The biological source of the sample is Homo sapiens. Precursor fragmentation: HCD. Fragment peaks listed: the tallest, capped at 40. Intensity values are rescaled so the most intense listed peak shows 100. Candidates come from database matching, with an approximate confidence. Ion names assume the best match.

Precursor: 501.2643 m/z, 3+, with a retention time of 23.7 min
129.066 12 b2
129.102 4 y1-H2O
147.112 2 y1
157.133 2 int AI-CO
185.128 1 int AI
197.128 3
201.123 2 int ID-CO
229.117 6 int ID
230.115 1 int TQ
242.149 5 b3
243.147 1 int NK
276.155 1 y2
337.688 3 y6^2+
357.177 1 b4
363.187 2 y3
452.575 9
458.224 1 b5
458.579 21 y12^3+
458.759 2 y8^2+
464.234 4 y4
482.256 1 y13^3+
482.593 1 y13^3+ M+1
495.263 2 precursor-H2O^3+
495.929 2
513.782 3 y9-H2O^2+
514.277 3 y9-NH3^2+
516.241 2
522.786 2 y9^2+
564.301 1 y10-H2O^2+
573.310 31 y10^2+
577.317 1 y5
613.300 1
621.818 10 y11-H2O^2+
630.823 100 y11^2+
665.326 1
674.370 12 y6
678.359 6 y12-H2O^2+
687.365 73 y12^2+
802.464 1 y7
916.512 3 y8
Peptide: GAIDTQNKPITSEK
Est. probability: 99%
Chemical formula: C63H108N18O24
Precursor error: -4.9 ppm
Taxon: Homo sapiens
Order not shown by the fragments: none